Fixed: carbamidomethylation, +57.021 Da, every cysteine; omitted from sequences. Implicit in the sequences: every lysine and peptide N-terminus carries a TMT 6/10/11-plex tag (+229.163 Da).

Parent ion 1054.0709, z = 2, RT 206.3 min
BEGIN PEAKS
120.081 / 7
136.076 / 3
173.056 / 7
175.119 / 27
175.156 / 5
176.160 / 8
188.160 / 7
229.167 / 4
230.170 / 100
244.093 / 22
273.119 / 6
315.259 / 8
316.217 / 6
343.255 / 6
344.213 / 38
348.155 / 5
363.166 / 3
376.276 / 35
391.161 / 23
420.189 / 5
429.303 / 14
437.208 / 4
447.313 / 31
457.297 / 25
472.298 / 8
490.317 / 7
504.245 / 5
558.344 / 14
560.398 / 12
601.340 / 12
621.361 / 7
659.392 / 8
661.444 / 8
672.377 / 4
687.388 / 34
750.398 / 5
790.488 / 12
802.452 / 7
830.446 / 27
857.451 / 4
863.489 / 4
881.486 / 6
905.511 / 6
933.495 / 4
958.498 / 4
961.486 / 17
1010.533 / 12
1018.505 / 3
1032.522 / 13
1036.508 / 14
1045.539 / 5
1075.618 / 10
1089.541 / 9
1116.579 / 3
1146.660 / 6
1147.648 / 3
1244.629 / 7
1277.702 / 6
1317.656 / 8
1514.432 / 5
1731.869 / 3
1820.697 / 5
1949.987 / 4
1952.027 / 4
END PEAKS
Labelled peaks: y1 (376.276) | y2 (447.313) | y3 (560.398) | y4 (661.444) | y5 (790.488) | y6 (905.511) | y8 (1075.618) | y9 (1146.660) | y10 (1277.702) | b1 (344.213) | b2 (457.297) | b3 (558.344) | b4 (687.388) | b5 (830.446) | b6 (961.486) | b7 (1032.522) | b8 (1089.541) | b10 (1317.656) | b14 (1731.869) | a1 (316.217) | a2 (429.303) | a4 (659.392) | a5 (802.452) | a6 (933.495) | intact tag (230.170) | y9 M+1 (1147.648)
Rank 1: NLTEE(+14.02)MAGLDETIAK
How sure: highly likely, 90%
Modifications: methylation on E5
Chemical formula: C85[13C]8H157N19[15N]2O31S
Precursor mass error: -0.6 ppm
Intensity explained: 62%
Bond coverage: 14 of 14
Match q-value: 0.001
Observed mass: 2106.127 Da
Order not fixed by the main ion series: none

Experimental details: Sample organism: Mus musculus. The sample: strain: C57BL/6 background; material: tibialis anterior muscle; health: mixed: healthy and Duchenne muscular dystrophy models; time: 16 weeks of age; multiplexed genotypes: wild type, mdx, mdx52 (3 mice each). The peptides come from proteins digested with trypsin. Setup: Q Exactive, HCD.